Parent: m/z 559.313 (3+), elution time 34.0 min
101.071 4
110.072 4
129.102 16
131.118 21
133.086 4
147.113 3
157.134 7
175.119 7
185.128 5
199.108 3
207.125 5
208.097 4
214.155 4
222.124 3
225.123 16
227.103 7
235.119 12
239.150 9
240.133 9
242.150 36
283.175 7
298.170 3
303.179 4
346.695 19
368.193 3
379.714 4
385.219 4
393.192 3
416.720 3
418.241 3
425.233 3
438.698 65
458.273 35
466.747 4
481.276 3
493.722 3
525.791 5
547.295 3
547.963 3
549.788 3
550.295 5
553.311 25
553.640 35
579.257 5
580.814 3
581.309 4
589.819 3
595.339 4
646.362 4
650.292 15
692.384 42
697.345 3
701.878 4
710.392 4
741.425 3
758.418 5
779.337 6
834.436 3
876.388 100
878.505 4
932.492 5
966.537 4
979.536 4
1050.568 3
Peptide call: QKQLQATSVPHPVSR
How sure: 0.99
Runners-up: none
Modified residues: none
Share of listed intensity explained: 37%
Bond coverage: 9 of 14
Protein match: Aurora kinase A (AURKA, O14965)
Species: Homo sapiens
Order taken from the database: Q1-K2, T7-V9, P12-S14
Fragment ions: 101.07 a1 | 110.07 imm(H) | 175.12 y1 | 239.15 b2-H2O | 240.13 b2-NH3 | 298.17 y5++ | 346.70 y6++ | 368.19 b3-NH3 | 385.22 b3 | 458.27 y4 | 481.28 b4-NH3 | 525.79 y10++ | 553.31 p-H2O+++ | 553.64 p-NH3+++ | 580.81 y11-H2O++ | 581.31 y11-NH3++ | 589.82 y11++ | 595.34 y5 | 646.36 y12++ | 692.38 y6 | 701.88 y13-NH3++ | 710.39 y13++ | 966.54 b9-H2O | 979.54 y9 | 1050.57 y10

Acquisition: The sample comes from Homo sapiens. The sample: material: cultured breast cancer cells. Digestion enzyme: trypsin. Note that fragmentation was by HCD.